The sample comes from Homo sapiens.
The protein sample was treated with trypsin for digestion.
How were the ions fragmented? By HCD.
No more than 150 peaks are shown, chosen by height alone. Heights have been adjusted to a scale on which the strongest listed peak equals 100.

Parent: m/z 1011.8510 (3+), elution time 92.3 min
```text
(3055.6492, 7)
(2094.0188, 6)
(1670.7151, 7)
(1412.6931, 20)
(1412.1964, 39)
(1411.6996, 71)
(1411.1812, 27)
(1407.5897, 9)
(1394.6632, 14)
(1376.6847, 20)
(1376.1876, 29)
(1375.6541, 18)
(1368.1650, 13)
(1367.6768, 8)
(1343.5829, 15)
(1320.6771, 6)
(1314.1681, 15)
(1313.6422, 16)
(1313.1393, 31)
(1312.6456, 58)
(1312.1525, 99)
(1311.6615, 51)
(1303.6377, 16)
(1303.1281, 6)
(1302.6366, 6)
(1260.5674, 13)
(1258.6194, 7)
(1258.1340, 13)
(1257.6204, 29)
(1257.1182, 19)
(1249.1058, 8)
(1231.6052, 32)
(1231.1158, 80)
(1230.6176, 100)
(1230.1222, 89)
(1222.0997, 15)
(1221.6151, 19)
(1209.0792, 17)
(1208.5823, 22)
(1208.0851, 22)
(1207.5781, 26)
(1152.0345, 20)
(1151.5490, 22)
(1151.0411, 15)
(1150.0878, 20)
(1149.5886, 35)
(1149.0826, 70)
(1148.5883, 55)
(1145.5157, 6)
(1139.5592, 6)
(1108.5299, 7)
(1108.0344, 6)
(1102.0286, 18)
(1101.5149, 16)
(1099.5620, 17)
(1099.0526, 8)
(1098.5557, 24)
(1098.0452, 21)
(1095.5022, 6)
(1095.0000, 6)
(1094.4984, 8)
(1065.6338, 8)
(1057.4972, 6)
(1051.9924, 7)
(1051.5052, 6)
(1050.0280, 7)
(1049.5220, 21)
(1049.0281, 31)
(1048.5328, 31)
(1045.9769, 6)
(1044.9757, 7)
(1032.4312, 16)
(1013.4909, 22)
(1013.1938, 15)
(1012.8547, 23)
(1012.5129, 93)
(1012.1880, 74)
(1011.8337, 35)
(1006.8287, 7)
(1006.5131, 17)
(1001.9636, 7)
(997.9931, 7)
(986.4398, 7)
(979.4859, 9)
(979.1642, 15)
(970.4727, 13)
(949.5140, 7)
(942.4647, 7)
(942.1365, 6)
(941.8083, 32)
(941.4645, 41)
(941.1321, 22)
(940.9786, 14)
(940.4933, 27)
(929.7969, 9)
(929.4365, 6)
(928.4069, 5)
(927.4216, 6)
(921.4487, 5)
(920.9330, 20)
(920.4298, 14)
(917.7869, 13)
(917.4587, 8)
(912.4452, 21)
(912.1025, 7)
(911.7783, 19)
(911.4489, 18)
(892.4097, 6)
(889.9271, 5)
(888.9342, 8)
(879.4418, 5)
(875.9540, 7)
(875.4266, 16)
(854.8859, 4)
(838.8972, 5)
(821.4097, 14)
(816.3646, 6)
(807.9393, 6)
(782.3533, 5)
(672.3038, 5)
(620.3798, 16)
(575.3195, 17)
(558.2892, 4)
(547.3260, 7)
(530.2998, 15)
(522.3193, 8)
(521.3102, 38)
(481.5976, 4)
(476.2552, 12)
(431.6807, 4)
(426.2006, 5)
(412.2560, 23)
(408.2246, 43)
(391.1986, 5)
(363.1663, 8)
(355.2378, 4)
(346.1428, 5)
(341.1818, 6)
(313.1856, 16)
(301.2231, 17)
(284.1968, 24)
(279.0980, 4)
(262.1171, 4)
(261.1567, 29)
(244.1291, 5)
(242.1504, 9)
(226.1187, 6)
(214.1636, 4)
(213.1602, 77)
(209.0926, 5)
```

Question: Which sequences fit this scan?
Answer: VLAQYYTVTDEHHRSEEELLVIFNK - 0.99

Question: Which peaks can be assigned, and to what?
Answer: y20²⁺ 13C = 1230.6176, y21²⁺ 13C = 1312.1525, y20²⁺ = 1230.1222, y20²⁺ 13C2 = 1231.1158, b2 = 213.1602, y19²⁺ 13C = 1149.0826, y21²⁺ 13C2 = 1312.6456, y19²⁺ = 1148.5883, y21²⁺ = 1311.6615, y3 = 408.2246, y23³⁺ 13C = 941.4645, y4 = 521.3102, y19²⁺ 13C2 = 1149.5886, y17²⁺ = 1048.5328, y21²⁺ 13C3 = 1313.1393, y17²⁺ 13C = 1049.0281, b21²⁺ 13C = 1257.6204, y2 = 261.1567, y23²⁺ = 1411.1812, y15²⁺ = 940.4933, b20²⁺ = 1207.5781, y18²⁺ 13C = 1098.5557, b3 = 284.1968, b4 = 412.2560, b20²⁺ 13C = 1208.0851, y23³⁺ = 941.1321, b19²⁺ 13C = 1151.5490, b20²⁺ 13C2 = 1208.5823, y17²⁺ 13C2 = 1049.5220, y18²⁺ = 1098.0452, y19²⁺ 13C3 = 1150.0878, y20-NH3²⁺ = 1221.6151, b21²⁺ = 1257.1182, y22²⁺ = 1375.6541, b5 = 575.3195, b20²⁺ 13C3 = 1209.0792, y18²⁺ 13C3 = 1099.5620, int. LAQ = 313.1856, y5 = 620.3798, y21-H2O²⁺ 13C2 = 1303.6377, b19²⁺ = 1151.0411, b7-H2O = 821.4097, y22³⁺ 13C = 917.7869, y18²⁺ 13C2 = 1099.0526, int. AQY = 363.1663, y22³⁺ = 917.4587, b18²⁺ = 1094.4984, y16²⁺ = 997.9931, a5 = 547.3260, y17²⁺ 13C3 = 1050.0280, y14²⁺ = 875.9540, b15-NH3²⁺ = 892.4097, y21-H2O²⁺ 13C = 1303.1281, b18²⁺ 13C2 = 1095.5022, y21-H2O²⁺ = 1302.6366, y19-H2O²⁺ = 1139.5592, b18²⁺ 13C = 1095.0000, y3-NH3 = 391.1986, y2-NH3 = 244.1291, b2 13C = 214.1636, b5-NH3 = 558.2892, int. FN = 262.1171